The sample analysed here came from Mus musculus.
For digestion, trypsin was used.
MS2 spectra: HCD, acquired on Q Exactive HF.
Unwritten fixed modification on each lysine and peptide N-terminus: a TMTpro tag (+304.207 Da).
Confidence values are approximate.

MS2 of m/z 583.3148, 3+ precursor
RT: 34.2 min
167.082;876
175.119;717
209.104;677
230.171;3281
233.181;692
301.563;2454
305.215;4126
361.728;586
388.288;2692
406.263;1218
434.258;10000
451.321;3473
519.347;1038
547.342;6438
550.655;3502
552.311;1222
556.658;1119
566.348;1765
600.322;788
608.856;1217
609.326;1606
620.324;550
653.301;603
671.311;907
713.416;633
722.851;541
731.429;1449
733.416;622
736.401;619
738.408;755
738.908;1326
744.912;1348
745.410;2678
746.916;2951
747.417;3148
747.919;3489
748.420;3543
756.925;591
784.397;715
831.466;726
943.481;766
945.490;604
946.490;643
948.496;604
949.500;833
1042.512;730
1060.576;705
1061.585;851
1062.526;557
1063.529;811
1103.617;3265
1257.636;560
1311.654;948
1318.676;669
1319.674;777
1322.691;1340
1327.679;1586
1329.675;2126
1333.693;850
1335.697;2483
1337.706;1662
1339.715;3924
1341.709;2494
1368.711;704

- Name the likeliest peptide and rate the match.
  - ELPSAGS(ph)RDK (prob. 95%)

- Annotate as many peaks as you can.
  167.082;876 none
175.119;717 none
209.104;677 none
230.171;3281 none
233.181;692 none
301.563;2454 none
305.215;4126 cleaved tag
361.728;586 y3(2+)
388.288;2692 none
406.263;1218 a1
434.258;10000 b1
451.321;3473 y1
519.347;1038 a2
547.342;6438 b2
550.655;3502 precursor-H3PO4(3+)
552.311;1222 y8-H3PO4(2+)
556.658;1119 none
566.348;1765 y2
600.322;788 b9-H3PO4(2+)
608.856;1217 y9-H3PO4(2+)
609.326;1606 none
620.324;550 none
653.301;603 none
671.311;907 none
713.416;633 b4-H2O
722.851;541 none
731.429;1449 b4
733.416;622 none
736.401;619 none
738.408;755 none
738.908;1326 none
744.912;1348 none
745.410;2678 none
746.916;2951 none
747.417;3148 none
747.919;3489 none
748.420;3543 none
756.925;591 none
784.397;715 none
831.466;726 none
943.481;766 none
945.490;604 none
946.490;643 none
948.496;604 none
949.500;833 none
1042.512;730 none
1060.576;705 none
1061.585;851 none
1062.526;557 none
1063.529;811 none
1103.617;3265 y8-H3PO4
1257.636;560 none
1311.654;948 none
1318.676;669 none
1319.674;777 none
1322.691;1340 none
1327.679;1586 none
1329.675;2126 none
1333.693;850 none
1335.697;2483 none
1337.706;1662 none
1339.715;3924 none
1341.709;2494 none
1368.711;704 none

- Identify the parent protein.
  Dynamin-1-like protein (Dnm1l, Q8K1M6), residues 523 to 532.